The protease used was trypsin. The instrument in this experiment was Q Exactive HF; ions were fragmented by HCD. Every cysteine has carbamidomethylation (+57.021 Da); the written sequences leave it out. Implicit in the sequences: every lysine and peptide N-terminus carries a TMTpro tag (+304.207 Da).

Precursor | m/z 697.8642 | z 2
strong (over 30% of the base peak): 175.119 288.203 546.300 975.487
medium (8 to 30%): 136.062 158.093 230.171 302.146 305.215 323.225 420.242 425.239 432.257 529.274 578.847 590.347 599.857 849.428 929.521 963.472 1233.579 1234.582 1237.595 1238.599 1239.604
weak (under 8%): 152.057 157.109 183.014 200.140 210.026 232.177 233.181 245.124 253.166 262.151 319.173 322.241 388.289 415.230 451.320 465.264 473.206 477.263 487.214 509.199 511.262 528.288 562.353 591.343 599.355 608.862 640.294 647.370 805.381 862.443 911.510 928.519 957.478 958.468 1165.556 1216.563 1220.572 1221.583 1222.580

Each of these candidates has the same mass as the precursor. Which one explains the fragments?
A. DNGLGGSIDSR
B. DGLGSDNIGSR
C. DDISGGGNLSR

The answer is B, DGLGSDNIGSR. Looking at matched b and y ions, we get 4 for A, 13 for B and 6 for C.

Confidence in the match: 99%
Ion assignments: 157.109 y1-H2O | 158.093 y1-NH3 | 175.119 y1 | 245.124 y2-NH3 | 262.151 y2 | 302.146 y3-NH3 | 305.215 whole tag | 319.173 y3 | 415.230 y4-NH3 | 420.242 b1 | 432.257 y4 | 477.263 b2 | 528.288 y5-H2O | 529.274 y5-NH3 | 546.300 y5 | 562.353 a3 | 590.347 b3 | 647.370 b4 | 805.381 y8 | 849.428 b6 | 957.478 y10-H2O | 958.468 y10-NH3 | 963.472 b7 | 975.487 y10